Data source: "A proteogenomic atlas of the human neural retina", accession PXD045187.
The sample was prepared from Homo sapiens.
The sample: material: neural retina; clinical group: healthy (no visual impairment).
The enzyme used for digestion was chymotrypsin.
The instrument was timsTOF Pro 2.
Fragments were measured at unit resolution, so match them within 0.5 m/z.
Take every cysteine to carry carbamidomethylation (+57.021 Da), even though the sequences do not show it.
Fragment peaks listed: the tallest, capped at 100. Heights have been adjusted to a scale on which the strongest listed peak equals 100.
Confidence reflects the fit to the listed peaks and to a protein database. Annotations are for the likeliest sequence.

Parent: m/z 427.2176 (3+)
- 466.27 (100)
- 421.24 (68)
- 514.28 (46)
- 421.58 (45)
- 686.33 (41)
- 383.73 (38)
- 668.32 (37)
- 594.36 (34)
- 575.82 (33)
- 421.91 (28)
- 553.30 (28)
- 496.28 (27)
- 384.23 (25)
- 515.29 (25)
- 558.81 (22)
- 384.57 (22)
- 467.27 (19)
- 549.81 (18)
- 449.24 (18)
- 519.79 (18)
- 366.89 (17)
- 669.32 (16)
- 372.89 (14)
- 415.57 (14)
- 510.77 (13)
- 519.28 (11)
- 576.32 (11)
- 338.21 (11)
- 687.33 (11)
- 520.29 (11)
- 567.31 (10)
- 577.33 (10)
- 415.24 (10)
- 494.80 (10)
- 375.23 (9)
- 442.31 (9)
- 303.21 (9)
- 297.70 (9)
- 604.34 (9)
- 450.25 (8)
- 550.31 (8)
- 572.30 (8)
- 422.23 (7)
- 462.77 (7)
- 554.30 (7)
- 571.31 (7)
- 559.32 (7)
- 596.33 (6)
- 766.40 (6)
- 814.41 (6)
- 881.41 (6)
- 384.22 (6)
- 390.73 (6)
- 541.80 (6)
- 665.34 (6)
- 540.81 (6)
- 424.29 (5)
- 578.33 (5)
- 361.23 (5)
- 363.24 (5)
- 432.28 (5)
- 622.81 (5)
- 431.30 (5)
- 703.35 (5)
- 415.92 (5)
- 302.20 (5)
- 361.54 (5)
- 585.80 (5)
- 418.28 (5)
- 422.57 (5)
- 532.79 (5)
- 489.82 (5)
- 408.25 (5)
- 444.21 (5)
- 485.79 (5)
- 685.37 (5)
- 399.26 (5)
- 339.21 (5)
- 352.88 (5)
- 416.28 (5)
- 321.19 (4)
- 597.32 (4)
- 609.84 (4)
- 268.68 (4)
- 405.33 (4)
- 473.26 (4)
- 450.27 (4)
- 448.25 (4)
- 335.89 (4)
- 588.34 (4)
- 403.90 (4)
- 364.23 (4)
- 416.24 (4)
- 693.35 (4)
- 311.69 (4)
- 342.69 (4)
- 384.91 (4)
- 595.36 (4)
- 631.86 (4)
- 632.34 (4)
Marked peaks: [(297.70, "y4^2"), (338.21, "y2"), (383.73, "y6^2"), (399.26, "b3"), (421.24, "prec-H2O^3"), (449.24, "y3-NH3"), (466.27, "y3"), (467.27, "y3 iso1"), (496.28, "b4-H2O"), (514.28, "b4"), (519.28, "y8^2"), (549.81, "b9^2"), (553.30, "b5-H2O"), (554.30, "b5-H2O iso1"), (571.31, "b5"), (575.82, "y9^2"), (594.36, "y4"), (595.36, "y4 iso1"), (686.33, "b6"), (687.33, "b6 iso1"), (766.40, "y6"), (814.41, "b7"), (881.41, "y7")]
Leading candidate: ELRDGDKQRY
Conf.: 99%
Could also be: n/a
Modified residues: none
Theoretical neutral mass: 1278.6317 Da
Precursor error: -0.5 ppm
Share of listed intensity explained: 45%
Bonds covered: 9 of 9
Order taken from the database: none